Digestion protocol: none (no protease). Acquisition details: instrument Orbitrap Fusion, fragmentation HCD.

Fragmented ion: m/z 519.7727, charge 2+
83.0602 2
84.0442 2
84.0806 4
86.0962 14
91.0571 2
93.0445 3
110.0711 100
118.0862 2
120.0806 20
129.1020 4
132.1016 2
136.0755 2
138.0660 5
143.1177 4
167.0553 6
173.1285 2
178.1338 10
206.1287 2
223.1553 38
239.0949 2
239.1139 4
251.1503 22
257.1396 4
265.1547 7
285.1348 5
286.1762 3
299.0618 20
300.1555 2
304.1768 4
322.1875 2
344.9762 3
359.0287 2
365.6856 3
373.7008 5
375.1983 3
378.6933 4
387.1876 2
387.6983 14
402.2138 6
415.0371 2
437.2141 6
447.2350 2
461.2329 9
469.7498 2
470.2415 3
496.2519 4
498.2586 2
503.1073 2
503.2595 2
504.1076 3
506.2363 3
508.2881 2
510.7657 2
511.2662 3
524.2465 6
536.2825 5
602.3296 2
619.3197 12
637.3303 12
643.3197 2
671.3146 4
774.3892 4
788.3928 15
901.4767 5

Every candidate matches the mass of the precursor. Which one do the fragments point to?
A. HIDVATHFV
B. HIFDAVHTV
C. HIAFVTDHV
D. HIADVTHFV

D

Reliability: 0.99
Matched peaks: y1 (118.0862), y2 (265.1547), y3 (402.2138), y4 (503.2595), y5 (602.3296), y7 (788.3928), y8 (901.4767), b2 (251.1503), b3 (322.1875), b4 (437.2141), b5 (536.2825), b6 (637.3303), b7 (774.3892), b7(2+) (387.6983), b8(2+) (461.2329), b3-H2O (304.1768), b6-H2O (619.3197), b7-H2O(2+) (378.6933), a2 (223.1553), a5 (508.2881), prec-H2O(2+) (510.7657), TH internal (239.1139), HF-CO internal (257.1396), HF internal (285.1348), IAD internal (300.1555), ADVT internal (387.1876), Imm-L/I (86.0962), Imm-H (110.0711), Imm-F (120.0806), prec-H2O(2+) iso1 (511.2662)